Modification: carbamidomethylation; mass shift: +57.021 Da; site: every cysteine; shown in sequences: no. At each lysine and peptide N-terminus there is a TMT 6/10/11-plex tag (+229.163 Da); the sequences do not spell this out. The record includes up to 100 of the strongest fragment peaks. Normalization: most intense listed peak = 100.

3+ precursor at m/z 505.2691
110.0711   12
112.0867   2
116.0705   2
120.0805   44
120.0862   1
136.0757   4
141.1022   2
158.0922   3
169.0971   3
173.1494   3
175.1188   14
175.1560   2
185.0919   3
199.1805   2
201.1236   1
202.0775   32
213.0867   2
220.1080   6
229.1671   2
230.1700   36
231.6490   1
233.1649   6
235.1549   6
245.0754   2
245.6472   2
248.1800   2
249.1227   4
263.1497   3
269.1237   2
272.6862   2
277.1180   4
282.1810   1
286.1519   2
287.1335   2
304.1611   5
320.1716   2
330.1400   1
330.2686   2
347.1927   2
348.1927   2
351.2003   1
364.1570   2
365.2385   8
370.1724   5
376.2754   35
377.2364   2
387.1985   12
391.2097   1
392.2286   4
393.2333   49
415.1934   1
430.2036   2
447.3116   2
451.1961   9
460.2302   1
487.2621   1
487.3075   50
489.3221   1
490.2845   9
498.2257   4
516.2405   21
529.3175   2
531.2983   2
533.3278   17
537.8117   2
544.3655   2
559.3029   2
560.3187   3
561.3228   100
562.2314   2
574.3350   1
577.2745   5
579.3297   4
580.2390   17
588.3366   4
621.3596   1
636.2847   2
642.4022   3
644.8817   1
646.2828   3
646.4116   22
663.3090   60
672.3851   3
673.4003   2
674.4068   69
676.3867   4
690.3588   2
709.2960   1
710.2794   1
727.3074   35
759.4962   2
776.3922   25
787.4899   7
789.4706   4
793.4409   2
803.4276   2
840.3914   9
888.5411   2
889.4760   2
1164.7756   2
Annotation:
112.0867,imm(R-NH3)
120.0805,imm(F)
136.0757,imm(Y)
141.1022,int(PA-CO)
158.0922,y1-NH3+
169.0971,int(PA)
175.1188,y1+
230.1700,tag ion
249.1227,int(FE-CO)
277.1180,int(FE)
282.1810,int(PAI)
286.1519,y2-H2O+
287.1335,y2-NH3+
304.1611,y2+
364.1570,y5++
365.2385,a1+
387.1985,y3-CH4SO+
393.2333,b1+
451.1961,y3+
490.2845,b2+
516.2405,y4-CH4SO+
533.3278,a3+
561.3228,b3+
562.2314,y4-H2O+
580.2390,y4+
646.4116,a4+
663.3090,y5-CH4SO+
674.4068,b4+
709.2960,y5-H2O+
710.2794,y5-NH3+
727.3074,y5+
759.4962,a5+
776.3922,y6-CH4SO+
787.4899,b5+
840.3914,y6+
889.4760,y7-CH4SO+
Shortlist:
  YPAIIFEM[Oxidation]ER (confidence 99%)
Molecular formula: C67[13C]4H109N14[15N]O19S; Bonds covered: 9 of 9; Measured neutral mass: 1512.785 Da

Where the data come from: The sample originates from Chryseobacterium sp. P567. Sample conditions: strain: WX1; material: cells; time: 24 h; medium: doxycycline degradation medium. For digestion, trypsin was used. Acquired on Orbitrap Exploris 480 with HCD.